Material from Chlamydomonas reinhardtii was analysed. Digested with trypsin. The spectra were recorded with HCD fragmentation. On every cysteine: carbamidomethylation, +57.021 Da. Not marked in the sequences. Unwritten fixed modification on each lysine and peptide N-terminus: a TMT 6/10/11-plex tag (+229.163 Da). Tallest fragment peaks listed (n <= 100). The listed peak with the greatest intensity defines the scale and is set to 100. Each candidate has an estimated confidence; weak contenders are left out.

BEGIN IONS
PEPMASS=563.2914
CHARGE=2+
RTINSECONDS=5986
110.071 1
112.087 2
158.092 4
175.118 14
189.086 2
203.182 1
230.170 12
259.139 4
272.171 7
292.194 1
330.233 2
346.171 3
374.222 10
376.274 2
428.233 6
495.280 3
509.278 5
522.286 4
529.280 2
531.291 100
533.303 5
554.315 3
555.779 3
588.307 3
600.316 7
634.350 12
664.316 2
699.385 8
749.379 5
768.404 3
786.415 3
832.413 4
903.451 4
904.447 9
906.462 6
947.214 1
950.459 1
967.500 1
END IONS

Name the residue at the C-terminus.
R = arginine.

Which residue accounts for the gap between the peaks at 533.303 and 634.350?
Gap 101.047: threonine (T), residue mass 101.048.

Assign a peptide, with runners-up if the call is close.
1. M[Oxidation]DTAVSTR (firm, 99%)

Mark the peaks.
531.291 parent-CH4SO 2+, 175.118 y1, 230.170 tag ion, 634.350 y6, 699.385 b5-CH4SO, 600.316 b4-CH4SO, 428.233 b2-CH4SO, 533.303 y5, 749.379 y7, 158.092 y1-NH3, 832.413 b6-H2O, 259.139 y2-NH3, 786.415 b6-CH4SO, 346.171 y3-NH3, 529.280 b3-CH4SO, 112.087 imm. R-NH3, 664.316 b4

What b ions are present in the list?
b4.

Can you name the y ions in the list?
y1, y5, y6 and y7.

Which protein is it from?
Dynein regulatory complex protein 9 (DRC9, A8HQ54), residues 199 to 206; it is shared, with other genes numbering 1.